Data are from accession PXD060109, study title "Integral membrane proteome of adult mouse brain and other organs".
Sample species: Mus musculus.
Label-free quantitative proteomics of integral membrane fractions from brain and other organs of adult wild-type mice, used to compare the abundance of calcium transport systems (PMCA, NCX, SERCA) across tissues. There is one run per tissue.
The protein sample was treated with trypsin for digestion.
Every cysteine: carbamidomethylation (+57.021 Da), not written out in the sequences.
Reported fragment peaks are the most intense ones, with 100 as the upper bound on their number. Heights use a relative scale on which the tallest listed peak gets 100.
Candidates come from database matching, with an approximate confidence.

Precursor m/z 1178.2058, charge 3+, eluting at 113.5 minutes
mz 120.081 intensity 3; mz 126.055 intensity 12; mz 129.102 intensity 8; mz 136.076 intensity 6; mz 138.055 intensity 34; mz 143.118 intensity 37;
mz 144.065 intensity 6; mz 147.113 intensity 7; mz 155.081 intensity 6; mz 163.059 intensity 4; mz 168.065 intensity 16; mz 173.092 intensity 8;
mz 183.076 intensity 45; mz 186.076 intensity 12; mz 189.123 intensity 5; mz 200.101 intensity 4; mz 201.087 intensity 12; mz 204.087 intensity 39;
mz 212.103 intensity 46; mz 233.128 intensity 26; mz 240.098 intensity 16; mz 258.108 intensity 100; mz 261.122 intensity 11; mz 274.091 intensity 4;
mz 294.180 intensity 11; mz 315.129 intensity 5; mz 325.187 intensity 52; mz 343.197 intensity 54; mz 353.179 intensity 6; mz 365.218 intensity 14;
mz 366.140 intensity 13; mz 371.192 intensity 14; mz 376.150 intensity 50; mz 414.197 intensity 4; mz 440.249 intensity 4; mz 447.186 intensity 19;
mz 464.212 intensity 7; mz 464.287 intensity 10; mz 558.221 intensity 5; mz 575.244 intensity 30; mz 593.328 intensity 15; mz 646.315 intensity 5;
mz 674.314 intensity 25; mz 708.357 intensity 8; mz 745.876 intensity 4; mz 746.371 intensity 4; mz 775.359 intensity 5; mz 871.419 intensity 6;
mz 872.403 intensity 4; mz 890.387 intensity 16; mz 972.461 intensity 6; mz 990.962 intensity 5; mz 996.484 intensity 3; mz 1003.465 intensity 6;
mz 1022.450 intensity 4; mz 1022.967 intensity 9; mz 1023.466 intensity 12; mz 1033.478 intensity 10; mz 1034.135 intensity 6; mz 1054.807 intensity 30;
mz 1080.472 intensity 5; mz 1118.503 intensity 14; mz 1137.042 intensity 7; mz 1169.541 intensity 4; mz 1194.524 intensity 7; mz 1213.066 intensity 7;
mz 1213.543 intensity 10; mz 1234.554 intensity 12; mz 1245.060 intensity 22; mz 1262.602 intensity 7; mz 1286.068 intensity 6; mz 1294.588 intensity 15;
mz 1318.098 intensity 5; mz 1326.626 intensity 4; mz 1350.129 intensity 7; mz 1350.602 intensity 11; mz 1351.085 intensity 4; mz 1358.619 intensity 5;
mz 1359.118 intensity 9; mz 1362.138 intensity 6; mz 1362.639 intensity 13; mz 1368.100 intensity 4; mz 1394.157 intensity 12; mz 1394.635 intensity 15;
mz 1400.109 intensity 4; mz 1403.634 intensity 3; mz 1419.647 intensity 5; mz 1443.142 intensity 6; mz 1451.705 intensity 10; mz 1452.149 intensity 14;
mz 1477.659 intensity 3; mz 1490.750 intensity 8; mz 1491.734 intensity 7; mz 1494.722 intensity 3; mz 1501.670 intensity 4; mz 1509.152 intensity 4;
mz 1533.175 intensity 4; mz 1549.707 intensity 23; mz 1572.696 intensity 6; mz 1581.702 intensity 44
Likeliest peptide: EAGIPYDAQVTDIDYM(+15.99)EDKKDFTYDEVAFK [99%]
Share of listed intensity explained: 56% | Source protein: Sucrase-isomaltase, intestinal (Sis, F8VQM5) | Residues: 367-396 | Species: Mus musculus | Order not shown by the fragments: E1-A2, Y6-D7, D12-I13, Y15-D18, D21-F22
Peak identities: y1 (147.113) | y2 (294.180) | y3 (365.218) | y4 (464.287) | y5 (593.328) | y6 (708.357) | y7 (871.419) | y8 (972.461) | y10 (1234.554) | y11 (1362.639) | y12 (1490.750) | y12++ (745.876) | y16++ (1022.967) | y17++ (1080.472) | y19++ (1194.524) | y20++ (1245.060) | y21++ (1294.588) | y22++ (1358.619) | y23++ (1394.157) | y25++ (1533.175) | y26++ (1581.702) | b2 (201.087) | b3 (258.108) | b4 (371.192) | y1-H2O (129.102) | y16-CH4SO++ (990.962) | y21-NH3++ (1286.068) | y22-CH4SO++ (1326.626) | y22-NH3++ (1350.129) | y23-CH4SO++ (1362.138) | y24-NH3++ (1443.142) | y26-CH4SO++ (1549.707) | y26-H2O++ (1572.696) | b2-H2O (183.076) | b3-H2O (240.098) | b4-H2O (353.179) | a2 (173.092) | a4 (343.197) | internal-DAQ (315.129) | internal-PYD (376.150) | internal-DAQV (414.197) | internal-PYDA (447.186) | internal-PYDAQ (575.244) | internal-PYDAQV (674.314) | Imm-F (120.081) | Imm-Y (136.076) | y12++ 13C (746.371) | y16++ 13C (1023.466) | y22++ 13C (1359.118)